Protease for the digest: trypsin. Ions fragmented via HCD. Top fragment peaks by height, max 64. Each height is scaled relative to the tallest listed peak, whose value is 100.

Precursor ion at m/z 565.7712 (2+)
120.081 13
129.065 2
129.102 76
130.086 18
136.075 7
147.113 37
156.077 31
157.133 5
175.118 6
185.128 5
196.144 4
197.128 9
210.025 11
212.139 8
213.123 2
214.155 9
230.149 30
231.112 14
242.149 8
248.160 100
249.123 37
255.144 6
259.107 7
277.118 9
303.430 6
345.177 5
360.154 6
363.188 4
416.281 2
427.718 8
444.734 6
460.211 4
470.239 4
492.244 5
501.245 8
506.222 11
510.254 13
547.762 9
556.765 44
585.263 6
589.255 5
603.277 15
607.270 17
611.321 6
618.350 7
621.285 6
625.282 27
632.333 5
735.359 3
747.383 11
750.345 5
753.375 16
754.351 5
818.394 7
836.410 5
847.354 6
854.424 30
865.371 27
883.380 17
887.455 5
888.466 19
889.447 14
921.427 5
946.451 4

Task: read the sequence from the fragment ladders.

Precursor m/z = 565.7712, charge = 2+, neutral mass = 1129.528 Da.

y series, C-terminal end first, starting from the mass of water plus a proton (19.018):
y1 147.113: +128.095 = K
y2 248.160: +101.047 = T
y3 363.188: +115.028 = D
y4 510.254: +147.066 = F
y5 625.282: +115.028 = D
y6 753.375: +128.093 = K
y7 854.424: +101.049 = T
Subtracting the last y ion from MH+: 276.11 = tentatively E + F, order unknown

b ions, from the N-terminus, starting at a proton (1.007):
b2 277.118: +276.111 = tentatively E + F, order unknown
b? 621.285: +344.167 = residues not identified by this step
b? 883.380: +262.095 = tentatively D + F, or M + M, order unknown
Whole peptide (MH+, less water) minus the last b ion: 229.14 = tentatively K + T, order unknown

From these steps alone: [276.111 Da]TKDFDTK.

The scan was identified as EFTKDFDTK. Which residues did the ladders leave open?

- EF: calculated 276.111, observed 276.111
Peptide mass: 1129.529 Da (calculated).

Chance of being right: 0.99
Peak annotations: 120.081 F immonium; 129.102 y1-H2O; 130.086 y1-NH3; 147.113 y1; 230.149 y2-H2O; 248.160 y2; 249.123 a2; 259.107 b2-H2O; 277.118 b2; 345.177 y3-H2O; 360.154 b3-H2O; 363.188 y3; 427.718 y7++; 492.244 y4-H2O; 501.245 y8++; 506.222 internal-KDFD; 510.254 y4; 556.765 p-H2O++; 603.277 b5-H2O; 607.270 y5-H2O; 621.285 b5; 625.282 y5; 735.359 y6-H2O; 750.345 b6-H2O; 753.375 y6; 836.410 y7-H2O; 854.424 y7; 865.371 b7-H2O; 883.380 b7